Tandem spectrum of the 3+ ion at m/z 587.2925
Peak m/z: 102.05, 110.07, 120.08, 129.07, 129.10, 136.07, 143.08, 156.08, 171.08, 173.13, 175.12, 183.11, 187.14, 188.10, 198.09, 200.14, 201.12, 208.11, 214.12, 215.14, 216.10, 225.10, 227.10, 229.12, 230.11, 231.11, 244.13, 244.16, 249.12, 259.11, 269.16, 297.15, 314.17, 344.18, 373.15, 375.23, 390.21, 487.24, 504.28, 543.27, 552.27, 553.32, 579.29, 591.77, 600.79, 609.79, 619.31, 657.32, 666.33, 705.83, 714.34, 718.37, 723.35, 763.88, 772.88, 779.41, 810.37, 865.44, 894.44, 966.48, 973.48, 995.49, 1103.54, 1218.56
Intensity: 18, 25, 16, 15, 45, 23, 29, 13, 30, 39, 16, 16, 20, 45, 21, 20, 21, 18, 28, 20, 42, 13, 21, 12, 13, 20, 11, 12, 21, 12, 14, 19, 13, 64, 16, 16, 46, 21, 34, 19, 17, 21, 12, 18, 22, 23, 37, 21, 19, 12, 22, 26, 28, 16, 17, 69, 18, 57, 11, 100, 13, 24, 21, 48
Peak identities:
175.12	y1 +R
375.23	y3 +SL
504.28	y4 +E
619.31	y5 +D
718.37	y6 +V
865.44	y7 +F
966.48	y8 +T
1103.54	y9 +H
552.27	y9(2+)
1218.56	y10 +N[Deamidated]
609.79	y10(2+)
666.33	y11(2+) +I
723.35	y12(2+) +N
772.88	y13(2+) +V
216.10	b2 +NT
657.32	b6
487.24	y4-17
244.13	y4-17(2+)
543.27	y9-18(2+)
600.79	y10-18(2+)
714.34	y12-18(2+)
763.88	y13-18(2+)
198.09	b2-18
297.15	b3-18
188.10	a2
173.13	internal TV-28
183.11	internal TV-18
201.12	internal TV
214.12	internal VN
229.12	internal IN[Deamidated]
231.11	internal TF-18
249.12	internal TF
102.05	Imm-E
110.07	Imm-H
120.08	Imm-F
Ranked matches:
* NTVNIN[Deamidated]HTFVDESLR (99%)
Elemental formula: C75H118N22O27; Monoisotopic mass: 1758.8537 Da; Backbone bonds with an ion: 12 of 14; From protein: N-acetyltransferase (GXM18_06455, A0ABX6J514); Position in protein: 31-45; Species: Blautia producta; Neutral mass: 1758.856 Da

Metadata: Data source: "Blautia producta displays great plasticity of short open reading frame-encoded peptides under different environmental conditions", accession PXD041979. The sample material stems from Blautia producta ATCC 27340 = DSM 2950. Experimental condition: strain: DSM 2950; genome: CP039126; material: cells; time: exponential phase; medium: YCFA; extract: low-molecular-weight fraction, basic depletion (ACN/TEAB). Enzymatic digestion was performed using trypsin. Fragmentation = HCD.